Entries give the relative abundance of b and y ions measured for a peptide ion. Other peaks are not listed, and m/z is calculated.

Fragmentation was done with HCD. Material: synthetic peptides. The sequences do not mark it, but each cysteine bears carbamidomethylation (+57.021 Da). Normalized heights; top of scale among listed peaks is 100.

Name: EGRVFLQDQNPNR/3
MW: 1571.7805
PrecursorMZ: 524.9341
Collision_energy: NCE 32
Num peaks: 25
175.119 15 y1
193.611 16 y3^2+
250.632 2 y4^2+
289.162 6 y2
295.158 2 b5^2+
314.662 2 y5^2+
343.172 5 b3
351.700 5 b6^2+
386.215 100 y3
415.730 3 b7^2+
442.241 7 b4
473.243 6 b8^2+
500.258 63 y4
537.272 1 b9^2+
589.309 47 b5
628.316 35 y5
702.393 57 b6
722.376 2 y12^2+
743.343 54 y6
830.452 16 b7
871.402 13 y7
945.479 19 b8
984.486 2 y8
1073.537 5 b9
1187.580 3 b10

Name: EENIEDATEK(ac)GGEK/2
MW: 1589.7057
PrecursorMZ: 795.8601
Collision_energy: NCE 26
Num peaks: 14
147.113 3 y1
259.092 5 b2
373.135 24 b3
390.198 15 y4
486.219 14 b4
560.304 5 y5
615.262 3 b5
689.346 9 y6
790.394 28 y7
861.431 30 y8
976.458 52 y9
1105.501 100 y10
1218.585 12 y11
1332.628 5 y12

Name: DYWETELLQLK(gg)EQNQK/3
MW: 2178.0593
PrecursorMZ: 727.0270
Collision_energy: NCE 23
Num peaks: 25
147.113 1 y1
275.171 1 y2
279.098 18 b2
389.214 2 y3
444.730 4 y6^2+
465.177 11 b3
501.272 5 y7^2+
517.273 3 y4
565.302 6 y8^2+
594.219 5 b4
621.844 7 y9^2+
646.315 7 y5
678.386 6 y10^2+
695.267 2 b5
742.907 11 y11^2+
793.431 43 y12^2+
824.310 1 b6
857.952 62 y13^2+
888.453 7 y6
937.394 2 b7
950.992 100 y14^2+
1001.537 5 y7
1050.478 2 b8
1129.596 4 y8
1242.680 1 y9

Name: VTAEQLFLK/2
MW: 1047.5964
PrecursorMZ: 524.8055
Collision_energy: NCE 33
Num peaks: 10
147.113 12 y1
201.123 28 b2
260.197 10 y2
407.265 24 y3
475.271 3 y8^2+
520.349 14 y4
648.408 19 y5
777.451 35 y6
848.488 100 y7
949.535 57 y8

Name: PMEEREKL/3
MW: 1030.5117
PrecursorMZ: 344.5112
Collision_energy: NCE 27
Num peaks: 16
132.102 19 y1
229.101 13 b2
260.197 5 y2
273.174 2 y4^2+
322.147 4 b5^2+
337.695 11 y5^2+
358.143 6 b3
386.668 12 b6^2+
389.239 1 y3
402.217 21 y6^2+
450.716 15 b7^2+
467.737 100 y7^2+
545.341 7 y4
674.383 31 y5
772.329 2 b6
803.426 49 y6

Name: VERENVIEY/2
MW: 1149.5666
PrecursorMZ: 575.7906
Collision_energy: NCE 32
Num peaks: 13
182.081 61 y1
229.118 1 b2
311.124 8 y2
314.656 5 b5^2+
364.190 7 b6^2+
385.219 4 b3
424.208 1 y3
514.262 3 b4
628.305 35 b5
727.373 100 b6
840.457 54 b7
922.463 2 y7
969.500 32 b8